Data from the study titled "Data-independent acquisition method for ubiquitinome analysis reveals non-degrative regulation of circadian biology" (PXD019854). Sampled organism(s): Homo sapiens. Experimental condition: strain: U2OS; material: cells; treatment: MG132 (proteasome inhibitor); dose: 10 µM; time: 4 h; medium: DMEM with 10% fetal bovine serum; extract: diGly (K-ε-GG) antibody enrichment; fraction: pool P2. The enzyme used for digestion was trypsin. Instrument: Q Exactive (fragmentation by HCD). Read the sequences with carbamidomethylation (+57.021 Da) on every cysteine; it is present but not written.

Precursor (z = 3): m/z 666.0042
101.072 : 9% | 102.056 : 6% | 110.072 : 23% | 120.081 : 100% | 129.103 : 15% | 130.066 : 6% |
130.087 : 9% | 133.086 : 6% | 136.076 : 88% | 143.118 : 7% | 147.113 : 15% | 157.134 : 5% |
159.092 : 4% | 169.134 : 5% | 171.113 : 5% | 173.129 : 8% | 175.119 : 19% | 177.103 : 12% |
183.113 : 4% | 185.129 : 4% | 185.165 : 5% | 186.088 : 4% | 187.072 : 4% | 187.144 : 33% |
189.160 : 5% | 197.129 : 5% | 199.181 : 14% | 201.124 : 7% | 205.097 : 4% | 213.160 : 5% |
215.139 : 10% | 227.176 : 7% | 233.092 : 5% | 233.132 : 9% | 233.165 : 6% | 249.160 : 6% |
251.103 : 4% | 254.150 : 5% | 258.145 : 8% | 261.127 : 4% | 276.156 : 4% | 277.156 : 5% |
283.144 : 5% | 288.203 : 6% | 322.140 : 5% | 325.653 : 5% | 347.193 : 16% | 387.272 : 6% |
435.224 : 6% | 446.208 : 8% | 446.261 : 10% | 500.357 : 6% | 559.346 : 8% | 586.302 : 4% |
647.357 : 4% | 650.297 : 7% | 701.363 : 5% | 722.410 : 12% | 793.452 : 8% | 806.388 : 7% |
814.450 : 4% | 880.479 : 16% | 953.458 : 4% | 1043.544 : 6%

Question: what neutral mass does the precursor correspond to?
1994.991 Da, from (m/z − 1.00728) × 3.

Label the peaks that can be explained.
imm. Q 101.072; imm. E 102.056; imm. F 120.081; y1-H2O 129.103; y1-NH3 130.087; imm. Y 136.076; internal IG-CO 143.118; y1 147.113; internal IG 171.113; internal FG-CO 177.103; internal LV-CO 185.165; internal GQ 186.088; b2-CH4SO 197.129; internal FG 205.097; internal LV 213.160; internal YS-H2O 233.092; a2 233.132; internal YL-CO 249.160; internal YS 251.103; b3-CH4SO 254.150; y2-H2O 258.145; b2 261.127; y2 276.156; internal YL 277.156; internal YSA 322.140; y3 347.193; internal SAYL 435.224; b4 446.208; y4 446.261; y5 559.346; b6-CH4SO 586.302; b6 650.297; y6 722.410; y7 793.452; b8 806.388; y8 880.479; b9 953.458; y9 1043.544

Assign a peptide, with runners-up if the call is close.
M(+15.99)IGQFGVGFYSAYLVAEK
Estimated confidence: 99%

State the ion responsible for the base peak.
The m/z 120.081 peak is imm. F, meaning the immonium ion of phenylalanine.

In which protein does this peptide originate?
Heat shock protein HSP 90-alpha (HSP90AA1, P07900), residues 130 to 147; number of other genes with the same peptide: 2.

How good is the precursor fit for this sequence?
A theoretical m/z of 666.0010 puts the error at +4.8 ppm.